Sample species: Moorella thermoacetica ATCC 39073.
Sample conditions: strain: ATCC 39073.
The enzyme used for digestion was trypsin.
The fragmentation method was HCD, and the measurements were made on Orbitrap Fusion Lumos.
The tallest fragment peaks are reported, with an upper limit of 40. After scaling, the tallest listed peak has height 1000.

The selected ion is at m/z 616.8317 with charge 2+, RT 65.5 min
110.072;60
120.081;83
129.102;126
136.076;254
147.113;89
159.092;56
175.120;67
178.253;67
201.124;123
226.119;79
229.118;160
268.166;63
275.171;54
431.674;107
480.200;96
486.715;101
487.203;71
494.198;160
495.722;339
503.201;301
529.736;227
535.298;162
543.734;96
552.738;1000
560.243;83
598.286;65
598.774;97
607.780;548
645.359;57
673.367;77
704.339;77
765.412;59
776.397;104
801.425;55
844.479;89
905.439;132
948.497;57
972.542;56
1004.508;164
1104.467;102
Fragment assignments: 147.113 y1+, 844.479 y7+, 972.542 y8+, 535.298 y9++, 129.102 y1-H2O+, 136.076 imm(Y)
Rank 1: YPQLEEVLNK, probability 90%
Share of listed intensity explained: 13%
Bond coverage: 4 of 9
Organism: Moorella thermoacetica
Precursor neutral mass: 1231.649 Da
Residues the ladder does not order: L4-N9